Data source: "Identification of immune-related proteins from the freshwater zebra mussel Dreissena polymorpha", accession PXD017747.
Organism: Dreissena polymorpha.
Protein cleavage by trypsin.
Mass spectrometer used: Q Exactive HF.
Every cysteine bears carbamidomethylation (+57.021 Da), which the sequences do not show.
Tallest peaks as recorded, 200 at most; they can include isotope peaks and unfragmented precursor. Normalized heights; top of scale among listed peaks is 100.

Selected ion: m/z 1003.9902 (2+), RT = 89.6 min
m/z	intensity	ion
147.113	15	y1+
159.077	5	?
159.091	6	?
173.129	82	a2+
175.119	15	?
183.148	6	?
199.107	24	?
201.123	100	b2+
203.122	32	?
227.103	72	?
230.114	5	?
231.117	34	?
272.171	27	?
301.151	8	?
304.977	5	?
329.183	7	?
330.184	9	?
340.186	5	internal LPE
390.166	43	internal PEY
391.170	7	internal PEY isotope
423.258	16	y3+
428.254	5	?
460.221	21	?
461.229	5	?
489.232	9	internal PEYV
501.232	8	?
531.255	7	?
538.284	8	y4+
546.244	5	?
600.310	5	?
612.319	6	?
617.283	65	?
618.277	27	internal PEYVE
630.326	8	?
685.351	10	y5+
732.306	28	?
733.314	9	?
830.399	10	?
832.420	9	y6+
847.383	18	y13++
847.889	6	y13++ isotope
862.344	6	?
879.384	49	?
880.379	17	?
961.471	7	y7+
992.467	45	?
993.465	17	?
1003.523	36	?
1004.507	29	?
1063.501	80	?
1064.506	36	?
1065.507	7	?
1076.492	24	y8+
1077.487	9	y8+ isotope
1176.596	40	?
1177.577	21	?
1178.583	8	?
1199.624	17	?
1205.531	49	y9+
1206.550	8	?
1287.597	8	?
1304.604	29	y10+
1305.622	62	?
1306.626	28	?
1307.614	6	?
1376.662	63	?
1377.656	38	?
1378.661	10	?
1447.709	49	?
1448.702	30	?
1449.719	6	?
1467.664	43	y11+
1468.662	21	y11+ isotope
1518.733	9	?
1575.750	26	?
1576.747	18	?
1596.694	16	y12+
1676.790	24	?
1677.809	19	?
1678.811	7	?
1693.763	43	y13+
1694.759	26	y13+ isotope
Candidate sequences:
* TVLPEYVEDEFFDYLK	secure
PTMs: none; Chemical formula: C96H135N17O30; Calculated monoisotopic mass: 2005.9561 Da; Precursor mass error: +4.9 ppm; Share of listed intensity explained: 33%; Cleavages seen: 13 of 15; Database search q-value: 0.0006; Protein match: Nicotinate phosphoribosyltransferase (DPMN_046830, A0A9D4D8H3); Protein positions: 84-99; Organism: Dreissena polymorpha; Neutral mass: 2005.966 Da; Order not fixed by the main ion series: T1-V2, Y14-L15
Likely co-fragmented peptide: MVVTGAAAEIALFDACNPR, charge 2, m/z 1003.50; its peaks: y1+ (175.119), b2+ (231.117), y2+ (272.171), b3+ (330.184), y4+ (546.244), y5+ (617.283), b7+ (630.326), y6+ (732.306), y9+ (1063.501), y11+ (1305.622), y12+ (1376.662), y14+ (1518.733), y15+ (1575.750)